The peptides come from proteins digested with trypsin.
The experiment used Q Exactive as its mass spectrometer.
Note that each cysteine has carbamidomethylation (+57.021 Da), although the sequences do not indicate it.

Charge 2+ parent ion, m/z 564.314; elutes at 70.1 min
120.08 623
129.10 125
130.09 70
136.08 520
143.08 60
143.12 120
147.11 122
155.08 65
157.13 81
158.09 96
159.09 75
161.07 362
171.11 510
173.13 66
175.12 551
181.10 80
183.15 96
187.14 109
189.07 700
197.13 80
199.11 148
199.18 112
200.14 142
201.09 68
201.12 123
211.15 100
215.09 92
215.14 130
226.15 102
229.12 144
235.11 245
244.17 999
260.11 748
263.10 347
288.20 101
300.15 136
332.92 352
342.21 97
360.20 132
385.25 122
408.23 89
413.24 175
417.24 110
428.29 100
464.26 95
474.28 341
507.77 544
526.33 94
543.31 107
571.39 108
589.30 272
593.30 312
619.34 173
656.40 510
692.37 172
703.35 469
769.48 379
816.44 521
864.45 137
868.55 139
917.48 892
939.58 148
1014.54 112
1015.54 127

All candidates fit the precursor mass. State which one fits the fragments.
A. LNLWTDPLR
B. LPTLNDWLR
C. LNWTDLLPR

Pick B, LPTLNDWLR.

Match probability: 0.99
Ions assigned:
175.12  y1
288.20  y2
474.28  y3
589.30  y4
703.35  y5
816.44  y6
917.48  y7
1014.54  y8
507.77  y8 2+
211.15  b2
158.09  y1-NH3
183.15  a2
159.09  Imm-W
1015.54  y8 M+1